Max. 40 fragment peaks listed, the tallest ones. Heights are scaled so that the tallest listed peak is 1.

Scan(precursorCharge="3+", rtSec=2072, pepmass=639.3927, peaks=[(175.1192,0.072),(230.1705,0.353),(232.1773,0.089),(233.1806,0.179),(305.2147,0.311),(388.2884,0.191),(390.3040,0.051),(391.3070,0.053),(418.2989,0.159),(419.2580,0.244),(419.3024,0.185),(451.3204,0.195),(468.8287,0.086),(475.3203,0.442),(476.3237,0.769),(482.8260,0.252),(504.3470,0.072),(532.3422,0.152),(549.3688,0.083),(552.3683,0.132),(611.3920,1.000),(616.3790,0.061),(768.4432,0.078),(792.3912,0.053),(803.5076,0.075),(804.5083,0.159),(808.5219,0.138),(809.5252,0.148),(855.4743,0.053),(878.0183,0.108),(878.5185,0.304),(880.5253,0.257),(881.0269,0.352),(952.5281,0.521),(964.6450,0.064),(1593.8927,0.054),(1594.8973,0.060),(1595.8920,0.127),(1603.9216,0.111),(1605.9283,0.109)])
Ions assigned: [(305.21, "intact tag"), (419.26, "b1"), (451.32, "y1"), (482.83, "b3^2"), (504.35, "a2"), (532.34, "b2"), (552.37, "y2"), (768.44, "y4"), (855.47, "y5"), (952.53, "y6"), (964.65, "b3")]
Peptide matches:
1. [TMTpro]-NLK[TMTpro]PSSETK[TMTpro] (confidence 99%)
Precursor error: +0.1 ppm
Bond coverage: 7 of 8
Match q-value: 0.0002
Residues the ladder does not order: S6-E7

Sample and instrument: Experimental condition: organism: Homo sapiens; influenza A virus; strain: A549; material: cells; fraction: F14. Digestion: trypsin. These are HCD spectra.